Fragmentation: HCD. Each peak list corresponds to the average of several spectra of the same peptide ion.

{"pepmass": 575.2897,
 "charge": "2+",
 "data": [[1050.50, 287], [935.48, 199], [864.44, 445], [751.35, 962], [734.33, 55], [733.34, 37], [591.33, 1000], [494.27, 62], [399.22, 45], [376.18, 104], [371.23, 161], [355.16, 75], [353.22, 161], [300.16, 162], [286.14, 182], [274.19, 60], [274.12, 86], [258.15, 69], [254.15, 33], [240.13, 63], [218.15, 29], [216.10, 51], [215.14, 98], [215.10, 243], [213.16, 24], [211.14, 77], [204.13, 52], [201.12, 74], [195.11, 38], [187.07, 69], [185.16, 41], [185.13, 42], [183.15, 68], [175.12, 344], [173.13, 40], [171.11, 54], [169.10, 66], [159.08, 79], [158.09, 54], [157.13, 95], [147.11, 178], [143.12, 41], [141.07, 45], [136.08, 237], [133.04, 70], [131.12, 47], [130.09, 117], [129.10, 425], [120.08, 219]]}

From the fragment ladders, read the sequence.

Precursor m/z = 575.2897, charge = 2+, neutral mass = 1148.565 Da.

y-ion ladder, read starting at the C-terminus, from H2O plus a proton (19.018):
y1 175.12: +156.10 = R
y2 274.19: +99.07 = V
y4 494.27: +220.08 = perhaps G + Y (order unknown)
y5 591.33: +97.06 = P
y ion 751.35: +160.02 = perhaps C + G (order unknown)
y ion 864.44: +113.09 = L/I
y ion 935.48: +71.04 = A
y ion 1050.50: +115.02 = possibly D
The gap from the last y ion to the whole peptide (MH+) is 99.07, which corresponds to V

Here is the b series, read from the N-terminus and starting from a proton (1.007):
b2 215.10: +214.09 = perhaps D + V (order unknown)
b3 286.14: +71.04 = A
b4 399.22: +113.08 = L/I

Reading, N- to C-terminus: V[gap 115.02]AL[gap 160.02]P[gap 220.08]VR (unresolved stretches are given as masses). Leu and Ile weigh the same, so both are written L.

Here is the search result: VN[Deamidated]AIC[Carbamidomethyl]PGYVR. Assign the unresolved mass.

N[Deamidated] weighs 115.027, for the gap of 115.02.
C[Carbamidomethyl] weighs 160.031, for the gap of 160.02.
GY weighs 220.085, for the gap of 220.08.
Calculated mass 1148.565 Da; observed 1148.565 Da.

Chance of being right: 99%
What each peak is: 591.33 = y5, 751.35 = y6, 864.44 = y7, 175.12 = y1, 1050.50 = y9, 215.10 = b2, 136.08 = Imm-Y, 935.48 = y8, 286.14 = b3, 300.16 = internal N[Deamidated]AI, 371.23 = a4, 376.18 = y6^2+, 157.13 = internal AI-CO, 274.12 = internal IC[Carbamidomethyl], 159.08 = internal N[Deamidated]A-CO, 133.04 = Imm-C(cam), 258.15 = a3, 187.07 = internal N[Deamidated]A, 494.27 = y4, 274.19 = y2, 734.33 = y6-NH3, 158.09 = y1-NH3, 399.22 = b4, 185.13 = internal AI